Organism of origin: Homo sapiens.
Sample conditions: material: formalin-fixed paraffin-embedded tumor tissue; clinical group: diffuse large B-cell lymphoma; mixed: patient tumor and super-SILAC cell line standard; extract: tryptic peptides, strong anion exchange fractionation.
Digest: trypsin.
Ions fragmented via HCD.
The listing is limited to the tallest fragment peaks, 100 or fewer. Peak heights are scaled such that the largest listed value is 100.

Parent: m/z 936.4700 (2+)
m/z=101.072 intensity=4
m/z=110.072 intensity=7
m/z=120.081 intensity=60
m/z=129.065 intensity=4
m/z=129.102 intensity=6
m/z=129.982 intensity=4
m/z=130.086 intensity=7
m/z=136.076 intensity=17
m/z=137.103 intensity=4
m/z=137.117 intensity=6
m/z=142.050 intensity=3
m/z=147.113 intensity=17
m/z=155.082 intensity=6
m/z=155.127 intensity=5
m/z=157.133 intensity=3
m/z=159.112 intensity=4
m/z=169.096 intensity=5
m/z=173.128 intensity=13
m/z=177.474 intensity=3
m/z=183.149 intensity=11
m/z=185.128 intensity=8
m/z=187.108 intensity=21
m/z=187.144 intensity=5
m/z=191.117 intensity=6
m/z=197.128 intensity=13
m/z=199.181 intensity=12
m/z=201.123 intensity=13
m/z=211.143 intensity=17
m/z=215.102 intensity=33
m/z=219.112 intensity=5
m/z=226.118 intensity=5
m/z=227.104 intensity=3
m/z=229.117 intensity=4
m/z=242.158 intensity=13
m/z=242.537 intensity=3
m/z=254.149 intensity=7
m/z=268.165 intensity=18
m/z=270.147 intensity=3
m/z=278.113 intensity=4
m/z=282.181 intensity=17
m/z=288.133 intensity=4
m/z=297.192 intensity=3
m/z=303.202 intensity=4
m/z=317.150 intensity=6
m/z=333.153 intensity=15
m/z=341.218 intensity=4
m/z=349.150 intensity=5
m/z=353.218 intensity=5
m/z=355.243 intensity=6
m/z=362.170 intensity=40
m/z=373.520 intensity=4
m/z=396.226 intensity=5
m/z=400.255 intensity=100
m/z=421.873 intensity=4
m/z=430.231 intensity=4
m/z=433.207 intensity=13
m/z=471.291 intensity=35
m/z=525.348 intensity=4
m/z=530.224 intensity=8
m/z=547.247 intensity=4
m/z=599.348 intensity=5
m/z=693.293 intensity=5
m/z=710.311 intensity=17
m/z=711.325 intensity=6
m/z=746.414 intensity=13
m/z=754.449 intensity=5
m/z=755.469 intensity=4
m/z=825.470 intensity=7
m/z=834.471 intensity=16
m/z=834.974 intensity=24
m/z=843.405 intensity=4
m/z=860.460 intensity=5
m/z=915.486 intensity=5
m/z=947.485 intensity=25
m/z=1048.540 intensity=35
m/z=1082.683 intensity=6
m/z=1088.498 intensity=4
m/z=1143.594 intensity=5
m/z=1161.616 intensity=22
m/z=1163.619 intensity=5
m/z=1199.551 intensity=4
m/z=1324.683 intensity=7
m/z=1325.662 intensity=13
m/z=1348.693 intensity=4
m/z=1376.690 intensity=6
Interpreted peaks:
mz,ion
147.113,y(1) +K
303.202,y(3) +GV
400.255,y(4) +P
471.291,y(5) +A
599.348,y(6) +Q
746.414,y(7) +F
860.460,y(8) +N
947.485,y(9) +S
1048.540,y(10) +T
1161.616,y(11) +L
1324.683,y(12) +Y
215.102,b(2) +DV
362.170,b(3) +F
433.207,b(4) +A
547.247,b(5) +N
710.311,b(6) +Y
129.102,y(1)-H2O
130.086,y(1)-NH3
530.224,b(5)-NH3
187.108,a(2)
155.082,internal-PG
169.096,internal-AP
191.117,internal-FA-CO
219.112,internal-FA
226.118,internal-APG
254.149,internal-PGV
278.113,internal-NY
333.153,internal-FAN
349.150,internal-ANY
101.072,immonium Q
120.081,immonium F
136.076,immonium Y
Ranking:
- DVFANYLTSNFQAPGVK isolated at M+1 - high, 90%
Calculated mass: 1869.9261 Da | Explained intensity: 60% | Protein: Zinc finger CCHC domain-containing protein 8 (ZCCHC8, Q6NZY4) | Neutral mass: 1870.925 Da (M+1 peak)